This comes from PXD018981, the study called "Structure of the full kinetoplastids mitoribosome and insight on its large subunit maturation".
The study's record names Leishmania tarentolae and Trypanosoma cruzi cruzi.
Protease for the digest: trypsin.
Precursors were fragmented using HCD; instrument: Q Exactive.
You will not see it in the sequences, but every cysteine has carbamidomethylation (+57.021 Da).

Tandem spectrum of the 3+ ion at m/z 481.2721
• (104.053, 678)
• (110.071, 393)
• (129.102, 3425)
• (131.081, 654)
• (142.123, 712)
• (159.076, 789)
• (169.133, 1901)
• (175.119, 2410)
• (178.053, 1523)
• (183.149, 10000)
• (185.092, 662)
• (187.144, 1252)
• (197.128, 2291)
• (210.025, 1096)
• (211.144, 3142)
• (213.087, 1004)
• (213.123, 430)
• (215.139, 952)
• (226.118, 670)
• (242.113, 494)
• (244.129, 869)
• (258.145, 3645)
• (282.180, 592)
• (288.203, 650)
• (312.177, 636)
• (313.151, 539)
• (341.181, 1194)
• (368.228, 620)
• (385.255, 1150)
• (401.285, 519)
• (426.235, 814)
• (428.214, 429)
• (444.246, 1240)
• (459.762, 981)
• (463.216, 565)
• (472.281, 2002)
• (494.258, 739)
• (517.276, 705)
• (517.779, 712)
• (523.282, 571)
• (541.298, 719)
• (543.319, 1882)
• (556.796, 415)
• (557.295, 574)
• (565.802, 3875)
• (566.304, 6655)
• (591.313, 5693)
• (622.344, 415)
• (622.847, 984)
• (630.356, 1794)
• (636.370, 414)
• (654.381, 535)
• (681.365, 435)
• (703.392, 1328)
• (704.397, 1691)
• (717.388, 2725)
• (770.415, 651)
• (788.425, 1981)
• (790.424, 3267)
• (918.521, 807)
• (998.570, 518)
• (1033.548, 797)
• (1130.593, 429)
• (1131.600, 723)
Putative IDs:
  LTGTAPIASSASPLR: 0.99
Mass error: +0.6 ppm; Intensity explained: 26%; Protein: Uncharacterized protein (LtaPh_2214500, A0A640KHV4); Measured neutral mass: 1440.794 Da; Stretches of unproven order: L1-T2, G3-A5, A11-S12
Peak annotations: 175.119 y1 | 187.144 a2 | 197.128 b2-H2O | 215.139 b2 | 282.180 int API | 288.203 y2 | 368.228 y3-NH3 | 385.255 y3 | 426.235 b5-H2O | 444.246 b5 | 523.282 b6-H2O | 541.298 b6 | 543.319 y5 | 630.356 y6 | 636.370 b7-H2O | 654.381 b7 | 717.388 y7 | 770.415 y8-H2O | 788.425 y8 | 998.570 y10
Probable co-eluting peptide: VPLPDKSCAAILR, charge 3, m/z 480.61; its peaks: 401.285 y3 | 703.392 y6 | 790.424 y7 | 918.521 y8 | 1033.548 y9 | 1130.593 y10